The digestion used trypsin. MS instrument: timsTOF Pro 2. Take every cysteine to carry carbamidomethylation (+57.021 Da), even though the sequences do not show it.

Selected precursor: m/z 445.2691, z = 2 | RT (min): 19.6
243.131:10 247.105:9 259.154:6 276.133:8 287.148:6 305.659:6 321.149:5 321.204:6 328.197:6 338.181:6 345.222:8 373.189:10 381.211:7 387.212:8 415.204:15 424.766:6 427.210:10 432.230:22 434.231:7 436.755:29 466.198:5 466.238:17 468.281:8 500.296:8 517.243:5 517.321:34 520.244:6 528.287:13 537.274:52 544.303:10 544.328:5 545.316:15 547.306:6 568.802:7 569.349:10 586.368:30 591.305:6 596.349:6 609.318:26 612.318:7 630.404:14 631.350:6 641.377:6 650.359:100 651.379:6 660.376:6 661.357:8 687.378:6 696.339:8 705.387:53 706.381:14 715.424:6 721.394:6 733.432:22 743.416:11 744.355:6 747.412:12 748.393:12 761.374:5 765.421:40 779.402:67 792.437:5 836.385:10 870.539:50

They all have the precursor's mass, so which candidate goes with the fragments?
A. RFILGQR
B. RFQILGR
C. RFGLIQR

B, sequence RFQILGR. b and y ions matched to peaks: 3 for A, 6 for B and 3 for C.

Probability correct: 0.95
Peak assignments: 517.32 = a4, 586.37 = y5, 436.76 = p-NH3 2+, 432.23 = b3, 733.43 = y6, 545.32 = b4, 415.20 = b3-NH3, 528.29 = b4-NH3, 569.35 = y5-NH3, 345.22 = y3, 328.20 = y3-NH3, 715.42 = b6, 287.15 = b2-NH3, 641.38 = b5-NH3